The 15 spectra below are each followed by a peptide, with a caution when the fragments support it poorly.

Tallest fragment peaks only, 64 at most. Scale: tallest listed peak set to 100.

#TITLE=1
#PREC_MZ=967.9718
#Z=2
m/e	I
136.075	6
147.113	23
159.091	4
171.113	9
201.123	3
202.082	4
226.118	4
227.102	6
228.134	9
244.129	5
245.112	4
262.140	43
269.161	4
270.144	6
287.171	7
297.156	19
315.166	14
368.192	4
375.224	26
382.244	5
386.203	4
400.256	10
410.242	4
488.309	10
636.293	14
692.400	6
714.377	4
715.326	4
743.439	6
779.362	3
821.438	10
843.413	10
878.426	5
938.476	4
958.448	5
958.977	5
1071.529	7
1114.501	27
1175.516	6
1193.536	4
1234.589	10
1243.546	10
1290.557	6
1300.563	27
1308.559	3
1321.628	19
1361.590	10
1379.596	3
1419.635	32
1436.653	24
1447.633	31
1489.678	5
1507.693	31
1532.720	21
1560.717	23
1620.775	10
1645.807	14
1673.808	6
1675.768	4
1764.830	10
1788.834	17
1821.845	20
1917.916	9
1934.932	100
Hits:
1. LGGSLADSYLDEGFLLDK plus a sodium ion in place of a proton (+21.982 Da), site not determined - 90%
Annotated peaks:
147.113	y1
262.140	y2
375.224	y3
488.309	y4
692.400	y6
821.438	y7
958.448	y8
1071.529	y9
1234.589	y10
1321.628	y11
1436.653	y12
1507.693	y13
1620.775	y14
1764.830	y16
1821.845	y17
171.113	b2
228.134	b3
315.166	b4
1114.501	b11
1243.546	b12
1300.563	b13
1447.633	b14
1560.717	b15
1673.808	b16
1788.834	b17
244.129	y2-H2O
245.112	y2-NH3
1419.635	y12-NH3
1489.678	y13-H2O
297.156	b4-H2O
410.242	b5-H2O
287.171	a4
1532.720	a15
1645.807	a16
1934.932	prec
201.123	internal SL
202.082	internal GGS
136.075	imm(Y)

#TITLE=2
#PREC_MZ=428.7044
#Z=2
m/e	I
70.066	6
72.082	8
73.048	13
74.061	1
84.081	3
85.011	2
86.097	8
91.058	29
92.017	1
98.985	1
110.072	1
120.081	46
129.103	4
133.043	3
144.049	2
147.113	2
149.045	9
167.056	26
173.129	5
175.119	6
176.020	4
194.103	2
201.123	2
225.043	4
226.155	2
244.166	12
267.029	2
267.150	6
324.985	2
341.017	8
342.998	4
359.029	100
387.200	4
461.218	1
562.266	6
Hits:
1. FFTGC[Carbamidomethyl]PK - 80%
2. something else - 20%
Annotated peaks:
147.113	y1
244.166	y2
461.218	y4
562.266	y5
129.103	y1-H2O
226.155	y2-H2O
267.150	a2
70.066	imm(P)
74.061	imm(T)
84.081	imm(K-NH3)
120.081	imm(F)
133.043	imm(C(cam))

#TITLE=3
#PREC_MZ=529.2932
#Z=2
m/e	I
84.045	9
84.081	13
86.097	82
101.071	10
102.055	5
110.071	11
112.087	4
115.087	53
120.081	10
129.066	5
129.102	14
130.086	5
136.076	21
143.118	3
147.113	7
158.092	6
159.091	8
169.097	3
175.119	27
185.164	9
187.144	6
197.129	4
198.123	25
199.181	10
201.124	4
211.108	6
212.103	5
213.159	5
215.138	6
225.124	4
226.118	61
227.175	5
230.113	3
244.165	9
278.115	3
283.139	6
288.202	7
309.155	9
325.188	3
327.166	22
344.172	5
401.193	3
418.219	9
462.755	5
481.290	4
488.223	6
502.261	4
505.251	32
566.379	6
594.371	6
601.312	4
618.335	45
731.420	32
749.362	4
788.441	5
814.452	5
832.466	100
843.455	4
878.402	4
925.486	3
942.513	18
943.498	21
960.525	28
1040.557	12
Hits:
1. PQTIISGWR - 99%
Residues the ladder does not order: G7-W8
Annotated peaks:
175.119	y1
418.219	y3
505.251	y4
618.335	y5
731.420	y6
832.466	y7
960.525	y8
226.118	b2
327.166	b3
158.092	y1-NH3
344.172	y2-NH3
401.193	y3-NH3
488.223	y4-NH3
601.312	y5-NH3
814.452	y7-H2O
942.513	y8-H2O
943.498	y8-NH3
309.155	b3-H2O
198.123	a2
187.144	internal TI-CO
197.129	internal TI-H2O
199.181	internal II-CO
201.124	internal IS
212.103	internal QT-H2O
215.138	internal TI
227.175	internal II
230.113	internal QT
84.045	imm(Q-NH3)
86.097	imm(L/I)
101.071	imm(Q)
112.087	imm(R-NH3)
159.091	imm(W)

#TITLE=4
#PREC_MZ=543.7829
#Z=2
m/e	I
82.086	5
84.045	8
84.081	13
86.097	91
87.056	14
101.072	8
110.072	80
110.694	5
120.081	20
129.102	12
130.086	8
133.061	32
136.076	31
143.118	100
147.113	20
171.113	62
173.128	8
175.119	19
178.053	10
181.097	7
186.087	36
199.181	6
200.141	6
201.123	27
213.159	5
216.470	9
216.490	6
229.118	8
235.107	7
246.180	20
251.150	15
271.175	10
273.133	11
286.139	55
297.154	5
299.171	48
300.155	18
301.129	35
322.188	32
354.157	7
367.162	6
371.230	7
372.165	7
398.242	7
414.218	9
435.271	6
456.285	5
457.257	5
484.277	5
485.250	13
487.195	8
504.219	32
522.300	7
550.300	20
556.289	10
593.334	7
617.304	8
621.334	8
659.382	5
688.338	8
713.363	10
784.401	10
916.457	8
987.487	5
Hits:
1. VADIALHYAN - 99%
Residues the ladder does not order: Y8-A9
Annotated peaks:
133.061	y1
367.162	y3
504.219	y4
617.304	y5
688.338	y6
916.457	y8
987.487	y9
171.113	b2
286.139	b3
186.087	y2-H2O
487.195	y4-NH3
784.401	y7-NH3
143.118	a2
201.123	internal DI-CO
229.118	internal DI
235.107	internal YA
251.150	internal LH
273.133	internal HY-CO
300.155	internal ADI
301.129	internal HY
322.188	internal ALH
372.165	internal HYA
435.271	internal IALH
485.250	internal ALHY
86.097	imm(L/I)
87.056	imm(N)
110.072	imm(H)
136.076	imm(Y)

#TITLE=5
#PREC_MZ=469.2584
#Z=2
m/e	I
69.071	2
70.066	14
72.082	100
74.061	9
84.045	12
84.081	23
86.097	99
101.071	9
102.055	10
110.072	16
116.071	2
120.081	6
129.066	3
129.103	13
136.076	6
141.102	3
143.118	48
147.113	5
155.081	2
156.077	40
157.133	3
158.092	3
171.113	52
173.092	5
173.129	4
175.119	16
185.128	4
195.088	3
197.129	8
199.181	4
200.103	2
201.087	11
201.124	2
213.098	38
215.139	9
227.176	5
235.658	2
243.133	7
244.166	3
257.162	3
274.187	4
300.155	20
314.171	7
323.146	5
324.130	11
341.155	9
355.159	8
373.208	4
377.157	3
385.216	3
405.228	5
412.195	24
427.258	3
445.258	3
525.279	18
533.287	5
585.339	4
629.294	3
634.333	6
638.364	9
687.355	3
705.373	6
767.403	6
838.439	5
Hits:
1. VAELLAQGH - 99%
Residues the ladder does not order: none
Annotated peaks:
156.077	y1
213.098	y2
341.155	y3
412.195	y4
525.279	y5
638.364	y6
767.403	y7
838.439	y8
171.113	b2
300.155	b3
195.088	y2-H2O
323.146	y3-H2O
324.130	y3-NH3
143.118	a2
157.133	internal LA-CO
173.092	internal AE-CO
185.128	internal LA
199.181	internal LL-CO
200.103	internal AQ
201.087	internal AE
215.139	internal EL-CO
227.176	internal LL
243.133	internal EL
314.171	internal AEL
427.258	internal AELL
72.082	imm(V)
84.045	imm(E-H2O)
86.097	imm(L/I)
101.071	imm(Q)
102.055	imm(E)
110.072	imm(H)

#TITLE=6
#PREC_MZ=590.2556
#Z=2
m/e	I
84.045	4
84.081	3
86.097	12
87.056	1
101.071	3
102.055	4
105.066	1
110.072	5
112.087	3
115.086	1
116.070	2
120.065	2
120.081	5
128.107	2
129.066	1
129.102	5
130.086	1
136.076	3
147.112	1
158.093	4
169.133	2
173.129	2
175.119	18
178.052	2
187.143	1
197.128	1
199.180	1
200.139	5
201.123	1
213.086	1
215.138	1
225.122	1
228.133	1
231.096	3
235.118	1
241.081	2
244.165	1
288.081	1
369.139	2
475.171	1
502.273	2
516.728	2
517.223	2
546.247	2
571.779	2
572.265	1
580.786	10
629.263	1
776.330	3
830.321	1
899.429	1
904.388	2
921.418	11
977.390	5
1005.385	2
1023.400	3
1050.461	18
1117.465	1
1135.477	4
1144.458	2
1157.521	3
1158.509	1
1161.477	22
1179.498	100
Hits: not identified

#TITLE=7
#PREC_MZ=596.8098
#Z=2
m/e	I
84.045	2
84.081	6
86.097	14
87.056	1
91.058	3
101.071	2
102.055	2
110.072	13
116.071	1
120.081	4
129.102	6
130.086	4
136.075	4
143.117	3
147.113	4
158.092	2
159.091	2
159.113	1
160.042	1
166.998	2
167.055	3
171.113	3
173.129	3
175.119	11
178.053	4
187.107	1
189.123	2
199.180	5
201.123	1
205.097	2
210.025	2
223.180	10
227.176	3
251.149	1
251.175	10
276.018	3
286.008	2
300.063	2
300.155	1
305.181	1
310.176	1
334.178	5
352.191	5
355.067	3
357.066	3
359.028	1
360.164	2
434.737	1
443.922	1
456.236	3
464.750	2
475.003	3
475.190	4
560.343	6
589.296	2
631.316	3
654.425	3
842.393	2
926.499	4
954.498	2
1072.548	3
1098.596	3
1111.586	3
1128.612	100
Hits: no confident match

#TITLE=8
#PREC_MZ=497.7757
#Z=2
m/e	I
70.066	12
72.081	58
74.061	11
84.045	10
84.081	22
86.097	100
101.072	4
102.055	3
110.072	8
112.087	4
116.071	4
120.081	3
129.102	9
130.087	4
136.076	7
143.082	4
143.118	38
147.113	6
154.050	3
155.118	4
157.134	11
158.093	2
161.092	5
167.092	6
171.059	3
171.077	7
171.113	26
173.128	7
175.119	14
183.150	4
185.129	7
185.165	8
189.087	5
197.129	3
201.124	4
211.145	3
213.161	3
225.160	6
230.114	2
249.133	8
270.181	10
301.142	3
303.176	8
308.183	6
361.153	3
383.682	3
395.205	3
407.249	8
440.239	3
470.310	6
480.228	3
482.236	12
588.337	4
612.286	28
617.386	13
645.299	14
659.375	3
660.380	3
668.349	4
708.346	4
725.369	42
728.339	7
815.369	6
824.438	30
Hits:
1. GLVLDH[Carbamidomethyl]GAR - 60%
2. GLVLD[Carbamidomethyl]HGAR - 15%
3. something else - 25%
Positional isomers that this scan does not fully resolve.
Annotated peaks, assuming the first:
175.119	y1
303.176	y3
249.133	y4^2
612.286	y5
725.369	y6
824.438	y7
171.113	b2
270.181	b3
158.093	y1-NH3
480.228	y4-NH3
708.346	y6-NH3
143.118	a2
185.165	internal LV-CO
213.161	internal LV
72.081	imm(V)
86.097	imm(L/I)
110.072	imm(H)
112.087	imm(R-NH3)

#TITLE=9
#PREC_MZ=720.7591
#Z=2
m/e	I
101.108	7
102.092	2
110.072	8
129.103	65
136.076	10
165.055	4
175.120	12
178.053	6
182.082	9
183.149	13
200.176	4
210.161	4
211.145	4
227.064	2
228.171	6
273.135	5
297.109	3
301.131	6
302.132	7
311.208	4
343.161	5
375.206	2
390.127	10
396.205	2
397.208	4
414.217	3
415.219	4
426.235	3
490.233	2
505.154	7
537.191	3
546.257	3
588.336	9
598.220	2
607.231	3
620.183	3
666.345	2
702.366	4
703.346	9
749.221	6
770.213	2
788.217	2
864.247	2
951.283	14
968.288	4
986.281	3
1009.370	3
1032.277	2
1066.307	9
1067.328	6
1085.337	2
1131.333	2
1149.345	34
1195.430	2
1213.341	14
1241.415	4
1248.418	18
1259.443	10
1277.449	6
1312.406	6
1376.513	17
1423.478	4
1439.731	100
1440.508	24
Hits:
1. KVM[Oxidation]DSDEDDADY and a sodium ion in place of a proton (+21.982 Da), position not fixed by the fragments - 90%
Annotated peaks:
182.082	y1
390.127	y3
505.154	y4
620.183	y5
749.221	y6
864.247	y7
951.283	y8
1066.307	y9
1213.341	y10
1312.406	y11
228.171	b2
375.206	b3
490.233	b4
1259.443	b11
1149.345	y10-CH4SO
1248.418	y11-CH4SO
210.161	b2-H2O
211.145	b2-NH3
311.208	b3-CH4SO
426.235	b4-CH4SO
1195.430	b11-CH4SO
1241.415	b11-H2O
101.108	a1
200.176	a2
1440.508	prec
136.076	imm(Y)

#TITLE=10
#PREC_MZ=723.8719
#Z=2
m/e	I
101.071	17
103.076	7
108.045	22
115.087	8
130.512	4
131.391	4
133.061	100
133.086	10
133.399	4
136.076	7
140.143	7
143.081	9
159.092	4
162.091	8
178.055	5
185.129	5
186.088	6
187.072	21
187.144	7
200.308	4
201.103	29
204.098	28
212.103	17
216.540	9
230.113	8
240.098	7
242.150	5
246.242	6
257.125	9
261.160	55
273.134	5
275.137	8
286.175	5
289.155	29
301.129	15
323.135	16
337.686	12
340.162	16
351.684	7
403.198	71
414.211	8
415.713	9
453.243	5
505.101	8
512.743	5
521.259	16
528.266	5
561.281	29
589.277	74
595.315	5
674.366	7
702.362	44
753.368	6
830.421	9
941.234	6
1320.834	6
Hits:
1. [Delta:H(2)C(2)]-YVNWIQQTIAAN - 90%
Residues the ladder does not order: Y1-V2, Q7-I9
Annotated peaks:
133.061	y1
204.098	y2
275.137	y3
289.155	b2
403.198	b3
589.277	b4
702.362	b5
830.421	b6
186.088	y2-H2O
187.072	y2-NH3
257.125	y3-H2O
162.091	a1
261.160	a2
561.281	a4
674.366	a5
115.087	internal AA-CO
143.081	internal AA
185.129	internal IA
212.103	internal QT-H2O
230.113	internal QT
242.150	internal IQ
273.134	internal NW-CO
286.175	internal TIA
301.129	internal NW
414.211	internal NWI
101.071	imm(Q)
136.076	imm(Y)
159.092	imm(W)

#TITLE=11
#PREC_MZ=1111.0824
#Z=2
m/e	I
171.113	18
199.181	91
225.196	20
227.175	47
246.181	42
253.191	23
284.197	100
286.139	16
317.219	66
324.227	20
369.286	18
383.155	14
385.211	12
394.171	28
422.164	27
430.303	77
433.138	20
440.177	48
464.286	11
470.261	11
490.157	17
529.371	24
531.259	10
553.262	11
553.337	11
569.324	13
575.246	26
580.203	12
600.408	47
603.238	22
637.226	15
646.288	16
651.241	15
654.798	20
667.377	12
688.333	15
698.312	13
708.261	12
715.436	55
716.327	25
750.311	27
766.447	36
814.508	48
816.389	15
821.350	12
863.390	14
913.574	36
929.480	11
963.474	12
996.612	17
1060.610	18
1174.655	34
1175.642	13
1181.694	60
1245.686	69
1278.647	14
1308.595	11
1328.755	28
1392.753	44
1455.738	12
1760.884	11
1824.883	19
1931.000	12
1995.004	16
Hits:
1. IIGIN[Ammonia-loss]GDYFANM[Oxidation]VVDAVLAVK - 70%
2. something else - 30%
Annotated peaks:
246.181	y2
317.219	y3
430.303	y4
529.371	y5
600.408	y6
715.436	y7
814.508	y8
913.574	y9
1060.610	y10
1174.655	y11
1245.686	y12
1392.753	y13
1824.883	y17
1995.004	y19
227.175	b2
284.197	b3
1308.595	b12
996.612	y10-CH4SO
1181.694	y12-CH4SO
1328.755	y13-CH4SO
1760.884	y17-CH4SO
1931.000	y19-CH4SO
199.181	a2
171.113	internal IG
286.139	internal VDA
383.155	internal IN[Ammonia-loss]GD
385.211	internal VVDA
433.138	internal N[Ammonia-loss]GDY

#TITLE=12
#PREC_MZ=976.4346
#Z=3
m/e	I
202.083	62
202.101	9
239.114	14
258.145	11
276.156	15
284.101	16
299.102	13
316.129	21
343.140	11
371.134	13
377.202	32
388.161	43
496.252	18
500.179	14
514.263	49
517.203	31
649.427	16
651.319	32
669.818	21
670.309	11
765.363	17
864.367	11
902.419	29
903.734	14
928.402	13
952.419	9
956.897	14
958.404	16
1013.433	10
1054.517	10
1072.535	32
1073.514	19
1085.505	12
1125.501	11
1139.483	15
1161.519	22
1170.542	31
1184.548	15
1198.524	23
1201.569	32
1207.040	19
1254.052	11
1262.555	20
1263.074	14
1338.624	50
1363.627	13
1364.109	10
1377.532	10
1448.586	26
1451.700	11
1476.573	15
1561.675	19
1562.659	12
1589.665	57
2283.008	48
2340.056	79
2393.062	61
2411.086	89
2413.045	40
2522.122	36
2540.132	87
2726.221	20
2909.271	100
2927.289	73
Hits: unidentified

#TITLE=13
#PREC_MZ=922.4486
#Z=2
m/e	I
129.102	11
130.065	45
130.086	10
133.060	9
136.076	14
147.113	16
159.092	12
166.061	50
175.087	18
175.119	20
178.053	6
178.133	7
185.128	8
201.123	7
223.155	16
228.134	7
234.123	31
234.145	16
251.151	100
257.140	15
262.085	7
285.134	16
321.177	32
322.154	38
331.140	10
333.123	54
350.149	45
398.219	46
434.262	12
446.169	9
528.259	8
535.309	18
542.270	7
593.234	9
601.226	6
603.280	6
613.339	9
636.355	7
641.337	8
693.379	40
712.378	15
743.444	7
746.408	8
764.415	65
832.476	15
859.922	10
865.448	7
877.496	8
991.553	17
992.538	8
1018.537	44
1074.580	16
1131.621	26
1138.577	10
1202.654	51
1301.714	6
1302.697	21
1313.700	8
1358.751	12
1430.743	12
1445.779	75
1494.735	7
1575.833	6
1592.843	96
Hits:
1. FW[Oxidation]QDLM[Oxidation]NIAGTTLSSK - 75%
2. something else - 25%
Annotated peaks:
147.113	y1
234.145	y2
321.177	y3
434.262	y4
535.309	y5
636.355	y6
693.379	y7
764.415	y8
877.496	y9
1138.577	y11
1494.735	y14
350.149	b2
593.234	b4
129.102	y1-H2O
130.086	y1-NH3
746.408	y8-H2O
1074.580	y11-CH4SO
1302.697	y13-CH4SO
1430.743	y14-CH4SO
322.154	a2
446.169	internal W[Oxidation]QD
159.092	imm(W)

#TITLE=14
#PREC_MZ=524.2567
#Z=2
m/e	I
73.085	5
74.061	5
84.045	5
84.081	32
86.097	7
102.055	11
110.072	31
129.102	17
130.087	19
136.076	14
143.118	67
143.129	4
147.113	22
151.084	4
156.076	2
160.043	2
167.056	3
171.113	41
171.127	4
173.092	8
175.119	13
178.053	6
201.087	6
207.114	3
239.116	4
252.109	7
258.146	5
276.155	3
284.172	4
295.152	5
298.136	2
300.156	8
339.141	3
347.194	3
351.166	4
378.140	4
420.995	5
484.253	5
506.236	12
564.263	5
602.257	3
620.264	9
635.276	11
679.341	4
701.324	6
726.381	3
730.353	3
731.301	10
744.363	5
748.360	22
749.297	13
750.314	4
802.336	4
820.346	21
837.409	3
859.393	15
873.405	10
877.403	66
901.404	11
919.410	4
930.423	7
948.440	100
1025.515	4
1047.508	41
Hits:
1. VAEIEHAEK + a sodium ion in place of a proton (+21.982 Da) (site open) - 90%
Annotated peaks:
147.113	y1
276.155	y2
347.194	y3
484.253	y4
635.276	y5
748.360	y6
877.403	y7
948.440	y8
171.113	b2
300.156	b3
564.263	b5
701.324	b6
351.166	b6^2
901.404	b8
129.102	y1-H2O
130.087	y1-NH3
258.146	y2-H2O
730.353	y6-H2O
859.393	y7-H2O
930.423	y8-H2O
143.118	a2
873.405	a8
1047.508	prec
173.092	internal AE-CO
201.087	internal AE
84.045	imm(E-H2O)
84.081	imm(K-NH3)
86.097	imm(L/I)
102.055	imm(E)
110.072	imm(H)

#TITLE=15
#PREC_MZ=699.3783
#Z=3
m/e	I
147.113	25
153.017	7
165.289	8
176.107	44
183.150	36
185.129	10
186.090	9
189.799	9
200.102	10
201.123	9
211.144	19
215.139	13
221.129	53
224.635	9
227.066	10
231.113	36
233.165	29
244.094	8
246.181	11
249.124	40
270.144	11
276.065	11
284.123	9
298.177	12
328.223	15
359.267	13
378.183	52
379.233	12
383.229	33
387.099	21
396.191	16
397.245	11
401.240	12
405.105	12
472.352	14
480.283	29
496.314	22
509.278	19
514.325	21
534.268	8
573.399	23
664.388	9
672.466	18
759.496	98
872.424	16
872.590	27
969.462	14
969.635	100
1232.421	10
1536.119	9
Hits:
1. FTFIEDC[Carbamidomethyl]VNPLSVTLLVK as its M+1 isotope - 99%
Residues the ladder does not order: F1-T2, E5-N9
Annotated peaks:
147.113	y1
246.181	y2
359.267	y3
472.352	y4
573.399	y5
672.466	y6
759.496	y7
872.590	y8
969.635	y9
249.124	b2
396.191	b3
509.278	b4
328.223	y6-NH3^2
231.113	b2-H2O
378.183	b3-H2O
221.129	a2
183.150	internal PL-CO
201.123	internal LS
211.144	internal PL
215.139	internal TL
276.065	internal DC[Carbamidomethyl]
298.177	internal PLS
387.099	internal EDC[Carbamidomethyl]-H2O
397.245	internal PLSV
401.240	internal LSVT
405.105	internal EDC[Carbamidomethyl]

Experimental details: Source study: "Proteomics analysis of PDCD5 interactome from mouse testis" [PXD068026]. This one is from Mus musculus. The peptides result from digestion with trypsin. Instrument | Q Exactive Plus. Fragment peaks have been charge-reduced to 1+ wherever their charge could be determined.